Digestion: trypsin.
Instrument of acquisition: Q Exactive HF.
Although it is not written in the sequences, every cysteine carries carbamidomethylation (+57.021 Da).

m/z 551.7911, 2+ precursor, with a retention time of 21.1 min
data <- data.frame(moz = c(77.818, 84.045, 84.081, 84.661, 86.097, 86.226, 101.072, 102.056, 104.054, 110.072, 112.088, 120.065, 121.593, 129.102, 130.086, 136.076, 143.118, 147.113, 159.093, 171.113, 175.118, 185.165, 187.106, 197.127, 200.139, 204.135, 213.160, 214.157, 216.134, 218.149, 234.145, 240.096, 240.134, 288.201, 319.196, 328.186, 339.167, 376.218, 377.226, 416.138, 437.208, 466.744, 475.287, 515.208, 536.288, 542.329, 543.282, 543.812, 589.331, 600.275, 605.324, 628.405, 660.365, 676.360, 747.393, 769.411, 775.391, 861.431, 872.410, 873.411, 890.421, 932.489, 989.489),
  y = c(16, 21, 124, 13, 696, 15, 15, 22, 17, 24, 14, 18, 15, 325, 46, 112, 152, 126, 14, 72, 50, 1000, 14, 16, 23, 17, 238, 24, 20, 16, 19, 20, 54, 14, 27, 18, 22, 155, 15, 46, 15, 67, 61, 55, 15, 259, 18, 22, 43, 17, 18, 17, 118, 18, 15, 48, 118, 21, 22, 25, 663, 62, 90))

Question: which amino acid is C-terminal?
Lysine, i.e. K.

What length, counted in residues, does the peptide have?
11 residues in total.

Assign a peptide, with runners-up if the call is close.
LVDDANVGTAK
Assignment confidence: 99%
Other candidates: nothing close

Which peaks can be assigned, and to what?
imm. K-NH3 84.081, imm. L/I 86.097, y_1-H2O 129.102, y_1-NH3 130.086, y_1 147.113, a_2 185.165, y_2-H2O 200.139, b_2 213.160, y_2 218.149, y_3 319.196, b_3 328.186, y_4 376.218, int(DDAN) 416.138, y_5 475.287, parent-NH3^2 543.282, y_6 589.331, y_7 660.365, y_8 775.391, y_9-H2O 872.410, y_9 890.421, y_10 989.489

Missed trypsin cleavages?
Missed cleavages: none.